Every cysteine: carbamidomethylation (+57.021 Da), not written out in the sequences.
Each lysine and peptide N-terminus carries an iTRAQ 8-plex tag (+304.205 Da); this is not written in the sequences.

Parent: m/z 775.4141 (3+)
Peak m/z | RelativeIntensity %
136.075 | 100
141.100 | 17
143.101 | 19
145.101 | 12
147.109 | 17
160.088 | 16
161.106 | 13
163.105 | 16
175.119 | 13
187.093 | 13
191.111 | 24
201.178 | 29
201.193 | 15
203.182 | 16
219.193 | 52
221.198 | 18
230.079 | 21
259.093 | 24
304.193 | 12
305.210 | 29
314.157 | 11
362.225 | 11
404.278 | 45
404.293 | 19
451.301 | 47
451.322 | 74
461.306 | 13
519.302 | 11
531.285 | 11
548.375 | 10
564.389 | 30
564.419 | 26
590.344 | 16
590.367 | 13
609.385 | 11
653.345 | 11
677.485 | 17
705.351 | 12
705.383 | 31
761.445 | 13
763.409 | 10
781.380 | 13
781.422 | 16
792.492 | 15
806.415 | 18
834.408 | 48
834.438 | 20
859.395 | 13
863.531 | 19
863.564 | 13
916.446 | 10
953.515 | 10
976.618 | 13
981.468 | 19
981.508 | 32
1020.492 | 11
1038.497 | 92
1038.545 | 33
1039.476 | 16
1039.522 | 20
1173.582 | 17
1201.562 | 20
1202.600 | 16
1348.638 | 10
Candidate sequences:
1. VGEDEFGYM[Oxidation]LADILK (0.99)
Precursor error: -1.1 ppm | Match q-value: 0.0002
Peak annotations: 451.322: y1, 677.485: y3, 863.564: y5, 976.618: y6, 404.278: b1, 461.306: b2, 590.344: b3, 705.383: b4, 834.408: b5, 981.468: b6, 1038.497: b7, 1201.562: b8, 1020.492: b7-H2O, 806.415: a5, 136.075: immonium Y, 305.210: tag ion

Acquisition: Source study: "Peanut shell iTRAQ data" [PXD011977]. Material from Arachis hypogaea was analysed. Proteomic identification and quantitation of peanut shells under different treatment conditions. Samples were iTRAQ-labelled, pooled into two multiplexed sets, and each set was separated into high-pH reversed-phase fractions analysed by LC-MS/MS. Experimental condition: run type: fraction series; material: shell; extract: high-pH reversed-phase peptide fraction; itraq channels: mixed treatment conditions. The digesting enzyme was trypsin. Run on TripleTOF 5600.